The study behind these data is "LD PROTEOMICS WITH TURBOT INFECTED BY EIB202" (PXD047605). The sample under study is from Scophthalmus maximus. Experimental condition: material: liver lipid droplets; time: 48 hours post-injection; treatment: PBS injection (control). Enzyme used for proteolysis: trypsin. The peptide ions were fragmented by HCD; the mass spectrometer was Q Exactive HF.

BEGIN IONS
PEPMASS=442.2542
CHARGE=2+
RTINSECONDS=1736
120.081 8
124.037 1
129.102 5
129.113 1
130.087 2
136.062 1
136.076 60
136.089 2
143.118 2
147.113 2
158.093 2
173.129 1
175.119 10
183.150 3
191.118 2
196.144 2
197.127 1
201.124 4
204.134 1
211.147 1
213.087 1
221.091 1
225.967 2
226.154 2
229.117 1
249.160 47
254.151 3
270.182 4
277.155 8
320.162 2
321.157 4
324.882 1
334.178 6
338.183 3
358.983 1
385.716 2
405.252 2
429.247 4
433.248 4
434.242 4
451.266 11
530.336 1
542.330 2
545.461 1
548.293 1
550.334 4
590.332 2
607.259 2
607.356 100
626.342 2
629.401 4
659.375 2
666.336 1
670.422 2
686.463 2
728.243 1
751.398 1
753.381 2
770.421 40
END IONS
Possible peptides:
#1 LYGVLYR [99%]
Matched intensity: 80%; Cleavages seen: 6 of 6; Order taken from the database: none
Explained peaks: y1 (175.12) | y2 (338.18) | y3 (451.27) | y4 (550.33) | y5 (607.36) | y6 (770.42) | y6++ (385.72) | b2 (277.16) | b3 (334.18) | b4 (433.25) | y1-NH3 (158.09) | y2-NH3 (321.16) | y3-NH3 (434.24) | y5-NH3 (590.33) | a2 (249.16) | a4 (405.25) | YG internal (221.09) | GVL internal (270.18) | YGV internal (320.16) | imm(R) (129.11) | imm(Y) (136.08)